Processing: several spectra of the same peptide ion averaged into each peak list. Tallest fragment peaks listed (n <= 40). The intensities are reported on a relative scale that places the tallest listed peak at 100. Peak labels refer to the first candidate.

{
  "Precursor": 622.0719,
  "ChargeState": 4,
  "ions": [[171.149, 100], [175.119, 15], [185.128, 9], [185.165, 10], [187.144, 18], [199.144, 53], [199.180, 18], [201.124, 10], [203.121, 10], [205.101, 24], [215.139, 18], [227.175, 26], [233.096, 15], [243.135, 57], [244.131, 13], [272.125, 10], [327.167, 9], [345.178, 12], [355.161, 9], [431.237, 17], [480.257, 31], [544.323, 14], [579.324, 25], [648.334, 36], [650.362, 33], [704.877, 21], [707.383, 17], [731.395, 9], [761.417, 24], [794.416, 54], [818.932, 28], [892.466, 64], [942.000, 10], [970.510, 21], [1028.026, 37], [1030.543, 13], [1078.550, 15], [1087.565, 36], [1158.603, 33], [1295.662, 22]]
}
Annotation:
175.119 → y1 +R
544.323 → y5
707.383 → y6 +Y
794.416 → y7 +S
1030.543 → y9 +HV
1087.565 → y10 +G
1158.603 → y11 +A
1295.662 → y12 +H
648.334 → y12^2
704.877 → y13^2 +L
761.417 → y14^2 +I
818.932 → y15^2 +D
892.466 → y16^2 +F
942.000 → y17^2 +V
970.510 → y18^2 +G
1078.550 → y20^2 +TN[+0.9840]
199.144 → b2 +VV
431.237 → b4 +MT
1028.026 → b19^2
171.149 → a2
185.128 → int. LA
199.180 → int. IL-CO
205.101 → int. MT-CO
227.175 → int. IL
233.096 → int. MT
272.125 → int. N[+0.9840]GV
Matches:
#1 VVMTN[+0.9840]GVFDILHAGHVSYLANAR (almost certain, 99%)
Elemental formula: C111H173N31O32S | Monoisotopic mass: 2484.2584 Da | Intensity explained: 73% | Cleavages seen: 18 of 22 | From protein: Bifunctional protein HldE (hldE, P76658) | Protein positions: 342-364

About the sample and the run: Source species: Escherichia coli. Fragmentation by HCD.